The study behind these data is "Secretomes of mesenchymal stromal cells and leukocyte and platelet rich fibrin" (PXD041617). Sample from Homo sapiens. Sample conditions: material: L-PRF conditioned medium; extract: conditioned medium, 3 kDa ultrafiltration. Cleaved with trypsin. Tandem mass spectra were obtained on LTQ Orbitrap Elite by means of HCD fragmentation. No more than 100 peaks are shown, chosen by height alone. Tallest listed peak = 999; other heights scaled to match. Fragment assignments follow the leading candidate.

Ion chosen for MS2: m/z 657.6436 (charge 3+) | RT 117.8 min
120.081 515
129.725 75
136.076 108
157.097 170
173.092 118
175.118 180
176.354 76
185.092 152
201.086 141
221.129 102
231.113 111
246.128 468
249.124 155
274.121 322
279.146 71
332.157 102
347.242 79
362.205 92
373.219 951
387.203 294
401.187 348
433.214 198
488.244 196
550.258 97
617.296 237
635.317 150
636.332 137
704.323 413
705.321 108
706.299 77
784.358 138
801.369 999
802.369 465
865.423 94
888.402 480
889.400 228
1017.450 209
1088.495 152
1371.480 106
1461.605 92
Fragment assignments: y1 at 175.118 | y3 at 373.219 | y4 at 488.244 | y5 at 617.296 | y6 at 704.323 | y7 at 801.369 | y7 2+ at 401.187 | y8 at 888.402 | y9 at 1017.450 | y10 at 1088.495 | b2 at 274.121 | b3 at 387.203 | b5 at 635.317 | y7-NH3 at 784.358 | b7-H2O at 865.423 | a2 at 246.128 | int. SP-CO at 157.097 | int. TA at 173.092 | int. SP at 185.092 | int. AE at 201.086 | int. FT-CO at 221.129 | int. FT-H2O at 231.113 | int. FT at 249.124 | int. LFT at 362.205 | imm(F) at 120.081 | y6 13C at 705.321 | y7 13C at 802.369 | y8 13C at 889.400
Hits:
1. C(cam)LLFTFTAESPSEDPTR | very strong
Mods: carbamidomethylation on C1; Chemical formula: C86H131N21O30S; Theoretical neutral mass: 1969.9091 Da; Precursor error: -0.1 ppm; Matched intensity: 87%; Bonds covered: 12 of 16; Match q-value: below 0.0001; Protein: Coagulation factor XI (F11, P03951); Location: 56-72; Protein's organism: Homo sapiens; Precursor neutral mass: 1969.909 Da